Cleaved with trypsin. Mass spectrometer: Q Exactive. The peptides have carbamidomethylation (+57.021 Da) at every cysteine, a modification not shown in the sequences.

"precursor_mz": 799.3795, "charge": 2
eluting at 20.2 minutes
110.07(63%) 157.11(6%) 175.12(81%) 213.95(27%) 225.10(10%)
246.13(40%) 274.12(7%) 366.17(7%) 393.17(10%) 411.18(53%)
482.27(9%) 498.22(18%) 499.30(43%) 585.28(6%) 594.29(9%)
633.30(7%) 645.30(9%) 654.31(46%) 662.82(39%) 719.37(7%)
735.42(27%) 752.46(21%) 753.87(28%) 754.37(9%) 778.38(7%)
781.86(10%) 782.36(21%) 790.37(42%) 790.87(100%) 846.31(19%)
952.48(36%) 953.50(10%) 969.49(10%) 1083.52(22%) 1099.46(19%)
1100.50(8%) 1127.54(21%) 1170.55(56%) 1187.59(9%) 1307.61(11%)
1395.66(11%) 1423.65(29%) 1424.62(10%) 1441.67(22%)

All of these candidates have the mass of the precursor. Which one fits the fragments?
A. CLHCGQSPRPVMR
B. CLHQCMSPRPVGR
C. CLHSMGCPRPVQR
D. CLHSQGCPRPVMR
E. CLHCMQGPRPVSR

Result: C, CLHSMGCPRPVQR.

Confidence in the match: firm, 99%
Identified fragments: 110.07 (H immonium), 157.11 (y1-H2O), 175.12 (y1), 225.10 (int. HS), 246.13 (a2), 274.12 (b2), 393.17 (b3-H2O), 411.18 (b3), 482.27 (y4-NH3), 498.22 (b4), 499.30 (y4), 585.28 (y10-H2O(2+)), 594.29 (y10(2+)), 654.31 (y11-NH3(2+)), 662.82 (y11(2+)), 719.37 (y12(2+)), 735.42 (y6-NH3), 752.46 (y6), 790.37 (prec-H2O(2+)), 790.87 (prec-NH3(2+)), 846.31 (b7), 952.48 (y8-NH3), 969.49 (y8), 1083.52 (y9-NH3), 1099.46 (b9), 1170.55 (y10-NH3), 1187.59 (y10), 1307.61 (y11-NH3), 1423.65 (b12)